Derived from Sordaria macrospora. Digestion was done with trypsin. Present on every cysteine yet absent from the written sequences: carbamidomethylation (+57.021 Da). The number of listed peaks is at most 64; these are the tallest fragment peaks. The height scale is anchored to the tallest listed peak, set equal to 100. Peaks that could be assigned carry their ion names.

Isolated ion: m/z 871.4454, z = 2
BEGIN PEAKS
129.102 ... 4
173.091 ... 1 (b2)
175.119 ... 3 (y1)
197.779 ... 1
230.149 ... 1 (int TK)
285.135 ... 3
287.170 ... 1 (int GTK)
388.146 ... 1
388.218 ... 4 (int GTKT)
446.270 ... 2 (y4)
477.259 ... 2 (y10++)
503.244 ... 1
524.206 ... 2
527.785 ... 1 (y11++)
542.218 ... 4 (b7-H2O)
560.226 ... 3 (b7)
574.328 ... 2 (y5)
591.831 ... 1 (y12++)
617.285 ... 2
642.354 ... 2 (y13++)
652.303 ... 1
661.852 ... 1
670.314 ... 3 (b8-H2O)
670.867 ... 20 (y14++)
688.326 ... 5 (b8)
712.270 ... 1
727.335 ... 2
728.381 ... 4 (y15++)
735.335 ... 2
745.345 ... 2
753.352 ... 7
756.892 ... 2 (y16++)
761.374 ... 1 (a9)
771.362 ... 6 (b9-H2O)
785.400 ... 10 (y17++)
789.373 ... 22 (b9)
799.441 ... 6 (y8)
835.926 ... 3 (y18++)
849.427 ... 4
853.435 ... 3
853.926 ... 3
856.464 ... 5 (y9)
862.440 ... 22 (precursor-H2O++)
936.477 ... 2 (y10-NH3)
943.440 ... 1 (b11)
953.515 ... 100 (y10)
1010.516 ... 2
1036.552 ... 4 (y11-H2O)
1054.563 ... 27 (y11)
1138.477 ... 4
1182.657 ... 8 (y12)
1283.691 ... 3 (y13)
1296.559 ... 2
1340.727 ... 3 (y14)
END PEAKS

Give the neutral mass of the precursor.
1740.876 Da; that is (m/z − 1.00728) times 2.

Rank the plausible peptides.
1. ATGGN[Deamidated]GTKTPGPGAQSALR, 99%

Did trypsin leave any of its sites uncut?
missed=1; after K8.

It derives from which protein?
40S ribosomal protein S14 (SMACR_02109, A0A8S8ZK84), residues 98 to 116.

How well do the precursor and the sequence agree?
The computed m/z is 871.4450; the error is therefore +0.4 ppm.